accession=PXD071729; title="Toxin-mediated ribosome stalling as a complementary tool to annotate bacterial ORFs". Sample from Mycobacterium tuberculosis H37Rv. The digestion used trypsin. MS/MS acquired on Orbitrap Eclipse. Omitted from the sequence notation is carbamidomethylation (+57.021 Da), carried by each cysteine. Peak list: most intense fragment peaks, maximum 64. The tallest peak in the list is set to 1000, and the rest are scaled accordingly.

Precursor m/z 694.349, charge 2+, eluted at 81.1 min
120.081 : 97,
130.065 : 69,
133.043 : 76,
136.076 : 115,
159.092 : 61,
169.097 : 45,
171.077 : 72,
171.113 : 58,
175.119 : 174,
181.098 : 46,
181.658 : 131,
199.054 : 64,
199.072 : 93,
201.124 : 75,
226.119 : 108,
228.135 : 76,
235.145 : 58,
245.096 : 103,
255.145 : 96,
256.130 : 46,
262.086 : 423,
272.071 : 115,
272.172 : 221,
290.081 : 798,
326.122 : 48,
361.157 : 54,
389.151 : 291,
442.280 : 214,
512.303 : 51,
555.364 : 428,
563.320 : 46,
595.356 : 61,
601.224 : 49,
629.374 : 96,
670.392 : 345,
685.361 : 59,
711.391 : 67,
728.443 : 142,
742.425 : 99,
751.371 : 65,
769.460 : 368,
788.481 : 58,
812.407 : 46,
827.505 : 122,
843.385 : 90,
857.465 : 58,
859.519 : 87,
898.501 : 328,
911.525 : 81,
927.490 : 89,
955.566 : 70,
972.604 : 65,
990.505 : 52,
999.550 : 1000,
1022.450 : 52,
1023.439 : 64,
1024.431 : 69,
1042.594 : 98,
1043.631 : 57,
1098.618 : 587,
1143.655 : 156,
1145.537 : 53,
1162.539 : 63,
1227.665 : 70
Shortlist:
  CEVTEVDIGLPR: 0.99
Mods: only the fixed ones; Matched intensity: 63%; Backbone bonds with an ion: 10 of 11; Protein match: Dihydrofolate reductase (folA, P9WNX1); Residues: 112-123; Protein's organism: Mycobacterium tuberculosis; Residues the ladder does not order: G9-L10
Annotated peaks: 133.043 (a1), 171.113 (IG internal), 175.119 (y1), 201.124 (VT internal), 255.145 (y2-NH3), 262.086 (a2), 272.071 (b2-H2O), 272.172 (y2), 290.081 (b2), 361.157 (a3), 389.151 (b3), 442.280 (y4), 555.364 (y5), 670.392 (y6), 769.460 (y7), 898.501 (y8), 999.550 (y9), 1098.618 (y10), 1227.665 (y11)